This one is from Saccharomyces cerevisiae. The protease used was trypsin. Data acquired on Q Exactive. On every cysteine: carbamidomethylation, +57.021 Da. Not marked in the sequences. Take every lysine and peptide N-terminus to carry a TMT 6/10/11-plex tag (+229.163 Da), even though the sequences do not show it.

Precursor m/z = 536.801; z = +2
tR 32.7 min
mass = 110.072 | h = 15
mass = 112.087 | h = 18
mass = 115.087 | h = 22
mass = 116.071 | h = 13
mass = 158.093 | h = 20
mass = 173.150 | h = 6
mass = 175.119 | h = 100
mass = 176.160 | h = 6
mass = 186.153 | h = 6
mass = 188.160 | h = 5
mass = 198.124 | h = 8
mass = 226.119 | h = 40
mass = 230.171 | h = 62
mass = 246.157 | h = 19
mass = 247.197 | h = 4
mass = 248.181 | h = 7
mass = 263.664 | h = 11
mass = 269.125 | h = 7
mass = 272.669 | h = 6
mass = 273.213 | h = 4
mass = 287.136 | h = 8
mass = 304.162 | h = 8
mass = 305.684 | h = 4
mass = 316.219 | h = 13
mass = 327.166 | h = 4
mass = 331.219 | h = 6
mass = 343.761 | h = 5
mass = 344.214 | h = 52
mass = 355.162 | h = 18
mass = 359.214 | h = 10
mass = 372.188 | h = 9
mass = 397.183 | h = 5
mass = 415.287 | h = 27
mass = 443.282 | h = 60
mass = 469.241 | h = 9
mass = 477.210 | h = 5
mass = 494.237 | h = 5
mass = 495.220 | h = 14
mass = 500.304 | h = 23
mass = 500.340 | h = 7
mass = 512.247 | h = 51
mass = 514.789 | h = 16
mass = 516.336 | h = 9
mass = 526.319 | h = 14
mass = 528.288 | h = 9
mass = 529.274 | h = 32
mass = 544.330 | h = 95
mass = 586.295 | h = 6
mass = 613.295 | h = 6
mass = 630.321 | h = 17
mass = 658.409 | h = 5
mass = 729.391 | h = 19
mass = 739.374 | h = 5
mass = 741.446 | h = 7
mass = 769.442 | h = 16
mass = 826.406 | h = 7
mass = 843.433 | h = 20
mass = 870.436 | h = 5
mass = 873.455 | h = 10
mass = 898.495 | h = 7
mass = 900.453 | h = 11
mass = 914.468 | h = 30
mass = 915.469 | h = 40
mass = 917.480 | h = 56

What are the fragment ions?
* 112.087 = R-NH3 immonium
* 158.093 = y1-NH3+
* 175.119 = y1+
* 198.124 = internal-PQ-CO
* 226.119 = internal-PQ
* 230.171 = tag ion
* 287.136 = y2-NH3+
* 304.162 = y2+
* 316.219 = a1+
* 327.166 = internal-TPQ
* 344.214 = b1+
* 355.162 = internal-PQE
* 415.287 = a2+
* 443.282 = b2+
* 512.247 = y4-NH3+
* 516.336 = a3+
* 526.319 = b3-H2O+
* 528.288 = prec-NH3++
* 529.274 = y4+
* 544.330 = b3+
* 613.295 = y5-NH3+
* 630.321 = y5+
* 729.391 = y6+
* 741.446 = a5+
* 769.442 = b5+

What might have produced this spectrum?
NVTPQER
Chance of being right: 99%

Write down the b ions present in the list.
b1, b2, b3 and b5.

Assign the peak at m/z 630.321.
The signal at m/z 630.321 corresponds to y5+, namely the last 5 residues (TPQER), charge 1+.

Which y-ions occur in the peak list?
y1, y2, y4, y5 and y6.

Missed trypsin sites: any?
No missed sites.